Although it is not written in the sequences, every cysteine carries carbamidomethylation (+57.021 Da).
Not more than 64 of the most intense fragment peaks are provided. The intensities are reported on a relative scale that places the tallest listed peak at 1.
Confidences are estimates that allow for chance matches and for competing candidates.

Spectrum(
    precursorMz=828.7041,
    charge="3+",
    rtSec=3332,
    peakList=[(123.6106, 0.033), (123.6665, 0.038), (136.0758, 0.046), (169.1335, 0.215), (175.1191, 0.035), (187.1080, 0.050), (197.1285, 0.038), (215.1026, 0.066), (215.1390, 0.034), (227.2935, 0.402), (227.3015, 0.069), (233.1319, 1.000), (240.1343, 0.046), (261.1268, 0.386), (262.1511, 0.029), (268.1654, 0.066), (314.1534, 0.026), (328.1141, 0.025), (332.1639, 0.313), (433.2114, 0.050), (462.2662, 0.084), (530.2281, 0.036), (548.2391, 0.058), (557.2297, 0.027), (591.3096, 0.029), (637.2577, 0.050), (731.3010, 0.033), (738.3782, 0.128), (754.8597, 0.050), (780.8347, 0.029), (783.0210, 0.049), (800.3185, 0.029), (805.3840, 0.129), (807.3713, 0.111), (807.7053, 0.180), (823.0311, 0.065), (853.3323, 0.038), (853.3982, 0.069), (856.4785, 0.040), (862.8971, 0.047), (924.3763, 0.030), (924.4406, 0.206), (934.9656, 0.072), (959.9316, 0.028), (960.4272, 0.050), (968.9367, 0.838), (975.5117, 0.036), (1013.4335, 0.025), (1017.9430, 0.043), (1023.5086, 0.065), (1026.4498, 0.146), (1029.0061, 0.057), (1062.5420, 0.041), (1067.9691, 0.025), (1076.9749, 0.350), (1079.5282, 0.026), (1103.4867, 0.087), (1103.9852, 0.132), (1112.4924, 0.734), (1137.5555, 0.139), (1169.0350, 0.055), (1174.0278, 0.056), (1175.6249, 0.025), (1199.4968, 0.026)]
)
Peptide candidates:
#1 M[Oxidation]IATDPDDTHAYNVADFESLSR | firm
Formula: C105H158N28O40S
Matched intensity: 79%
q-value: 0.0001
Organism: Homo sapiens
Precursor neutral mass: 2483.090 Da
Order taken from the database: P6-D7, A11-Y12, S19-L20
Matched peaks: [(136.0758, "Imm-Y"), (175.1191, "y1"), (197.1285, "b2-CH4SO"), (233.1319, "a2"), (261.1268, "b2"), (262.1511, "y2"), (268.1654, "b3-CH4SO"), (314.1534, "b3-H2O"), (328.1141, "int. DPD"), (332.1639, "b3"), (433.2114, "b4"), (462.2662, "y4"), (530.2281, "b5-H2O"), (548.2391, "b5"), (557.2297, "b10(2+)"), (591.3096, "y5"), (637.2577, "int. PDDTHA"), (731.3010, "b13(2+)"), (738.3782, "y6"), (754.8597, "y13(2+)"), (780.8347, "b14(2+)"), (805.3840, "y14(2+)"), (807.3713, "precursor-CH4SO(3+)"), (807.7053, "precursor-CH4SO(3+) M+1"), (823.0311, "precursor-NH3(3+)"), (853.3982, "y7"), (862.8971, "y15(2+)"), (924.4406, "y8"), (959.9316, "y17-H2O(2+)"), (960.4272, "y17-NH3(2+)"), (968.9367, "y17(2+)"), (1017.9430, "y18-NH3(2+)"), (1023.5086, "y9"), (1026.4498, "y18(2+)"), (1067.9691, "y19-H2O(2+)"), (1076.9749, "y19(2+)"), (1103.9852, "y20-NH3(2+)"), (1112.4924, "y20(2+)"), (1137.5555, "y10"), (1169.0350, "y21(2+)")]

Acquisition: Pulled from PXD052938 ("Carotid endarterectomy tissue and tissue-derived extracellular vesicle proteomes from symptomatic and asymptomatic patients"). Species of origin: Homo sapiens. Protease: trypsin. Instrument: Orbitrap Exploris 480 (fragmentation by HCD).